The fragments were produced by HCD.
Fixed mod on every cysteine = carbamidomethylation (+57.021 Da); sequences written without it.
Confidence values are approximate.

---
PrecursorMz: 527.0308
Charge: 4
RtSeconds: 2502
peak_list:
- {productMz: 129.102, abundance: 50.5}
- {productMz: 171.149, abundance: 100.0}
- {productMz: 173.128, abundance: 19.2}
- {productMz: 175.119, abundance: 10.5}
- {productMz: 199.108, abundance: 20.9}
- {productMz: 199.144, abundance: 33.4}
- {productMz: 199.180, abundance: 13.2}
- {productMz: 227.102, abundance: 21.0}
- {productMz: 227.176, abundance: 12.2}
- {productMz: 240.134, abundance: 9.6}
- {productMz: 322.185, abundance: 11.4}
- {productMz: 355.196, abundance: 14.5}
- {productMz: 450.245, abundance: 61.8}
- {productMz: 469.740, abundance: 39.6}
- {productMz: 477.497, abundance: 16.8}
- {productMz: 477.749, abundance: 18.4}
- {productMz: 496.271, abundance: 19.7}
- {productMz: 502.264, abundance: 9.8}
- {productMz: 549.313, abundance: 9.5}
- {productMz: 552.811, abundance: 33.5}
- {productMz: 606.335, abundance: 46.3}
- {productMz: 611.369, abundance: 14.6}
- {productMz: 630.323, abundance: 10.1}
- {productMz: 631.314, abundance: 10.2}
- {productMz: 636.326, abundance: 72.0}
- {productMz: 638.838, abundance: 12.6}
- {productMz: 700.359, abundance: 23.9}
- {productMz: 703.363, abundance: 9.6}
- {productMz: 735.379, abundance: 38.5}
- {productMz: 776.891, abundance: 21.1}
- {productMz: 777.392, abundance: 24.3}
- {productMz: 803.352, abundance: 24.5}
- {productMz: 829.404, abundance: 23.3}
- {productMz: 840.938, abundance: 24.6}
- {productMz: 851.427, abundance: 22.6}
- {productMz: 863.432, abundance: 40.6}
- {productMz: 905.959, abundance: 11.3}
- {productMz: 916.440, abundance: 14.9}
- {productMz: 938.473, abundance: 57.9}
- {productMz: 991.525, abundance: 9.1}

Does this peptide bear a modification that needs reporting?
Negative.

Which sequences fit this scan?
VVPEKFEGDIKQEGVGAFR (0.99)

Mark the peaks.
y_1: 175.119
y_2: 322.185
y_4: 450.245
y_5: 549.313
y_6: 606.335
y_7: 735.379
y_8: 863.432
y_9: 991.525
y_9++: 496.271
y_10++: 552.811
y_12++: 638.838
y_13++: 703.363
y_14++: 776.891
y_15++: 840.938
y_17+++: 636.326
y_17++++: 477.497
y_18++++: 502.264
b_2: 199.144
y_12-NH3++: 630.323
a_2: 171.149
PE-CO internal: 199.108
PE internal: 227.102
PEK internal: 355.196
y_17++++ M+1: 477.749
y_14++ M+1: 777.392